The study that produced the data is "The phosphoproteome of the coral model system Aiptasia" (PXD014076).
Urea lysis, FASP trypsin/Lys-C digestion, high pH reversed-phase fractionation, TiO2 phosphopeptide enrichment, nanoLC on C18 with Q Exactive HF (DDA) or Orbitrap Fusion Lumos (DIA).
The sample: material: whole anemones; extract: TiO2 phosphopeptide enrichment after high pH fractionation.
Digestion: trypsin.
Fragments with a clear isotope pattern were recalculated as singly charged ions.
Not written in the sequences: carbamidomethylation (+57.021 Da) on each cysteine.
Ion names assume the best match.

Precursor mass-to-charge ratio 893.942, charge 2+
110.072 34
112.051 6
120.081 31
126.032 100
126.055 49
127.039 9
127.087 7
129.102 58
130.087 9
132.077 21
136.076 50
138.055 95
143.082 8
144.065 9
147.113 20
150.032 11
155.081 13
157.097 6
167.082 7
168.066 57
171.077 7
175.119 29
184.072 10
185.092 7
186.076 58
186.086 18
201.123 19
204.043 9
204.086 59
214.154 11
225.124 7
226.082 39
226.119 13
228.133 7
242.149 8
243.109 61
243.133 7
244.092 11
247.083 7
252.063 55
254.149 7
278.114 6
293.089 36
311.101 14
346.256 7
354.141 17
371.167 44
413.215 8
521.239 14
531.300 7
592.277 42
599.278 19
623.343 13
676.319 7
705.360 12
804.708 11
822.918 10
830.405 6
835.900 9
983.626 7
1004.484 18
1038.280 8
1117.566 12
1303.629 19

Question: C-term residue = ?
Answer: It is lysine (K).

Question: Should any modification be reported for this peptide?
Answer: No, there is none to report.

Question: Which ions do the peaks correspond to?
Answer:
129.102,y1-H2O+
130.087,y1-NH3+
147.113,y1+
226.082,b2-NH3+
243.109,b2+
354.141,b3-NH3+
371.167,b3+
413.215,int. ALNN
521.239,y4+
592.277,y5+
599.278,b5+
705.360,y6+
1004.484,y9+
1117.566,y10+
1303.629,y12+

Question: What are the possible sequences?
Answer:
* NQQIDALNNAIANEMK - 0.99

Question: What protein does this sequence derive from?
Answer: ATP synthase subunit b (A0A913XGQ0), residues 128 to 143.

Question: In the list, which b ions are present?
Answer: b2, b3 and b5.